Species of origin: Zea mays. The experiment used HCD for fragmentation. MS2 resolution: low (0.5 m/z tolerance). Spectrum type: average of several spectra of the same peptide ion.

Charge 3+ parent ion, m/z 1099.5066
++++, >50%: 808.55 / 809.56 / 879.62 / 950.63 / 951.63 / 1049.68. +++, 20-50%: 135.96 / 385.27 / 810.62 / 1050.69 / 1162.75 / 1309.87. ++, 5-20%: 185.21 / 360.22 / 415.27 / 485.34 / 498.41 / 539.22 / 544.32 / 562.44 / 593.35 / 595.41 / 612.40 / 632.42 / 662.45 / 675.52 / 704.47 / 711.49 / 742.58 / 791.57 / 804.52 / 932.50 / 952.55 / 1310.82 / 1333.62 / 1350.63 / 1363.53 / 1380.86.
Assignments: 385.27 is y3, 415.27 is b4, 498.41 is y4, 544.32 is b5, 595.41 is y5-NH3, 612.40 is y5, 711.49 is y6, 791.57 is y7-NH3, 808.55 is y7, 809.56 is y7 iso1, 879.62 is y8, 950.63 is y9, 951.63 is y9 iso1, 1049.68 is y10, 1050.69 is y10 iso1, 1162.75 is y11, 1309.87 is y12, 1310.82 is y12 iso1, 1350.63 is b13, 1380.86 is y13
Assignment: ADLDEDGSFDDAVAGC[Carbamidomethyl]DYAFLVAAPVNLHTK - strong
Theoretical neutral mass: 3295.4979 Da
Matched intensity: 74%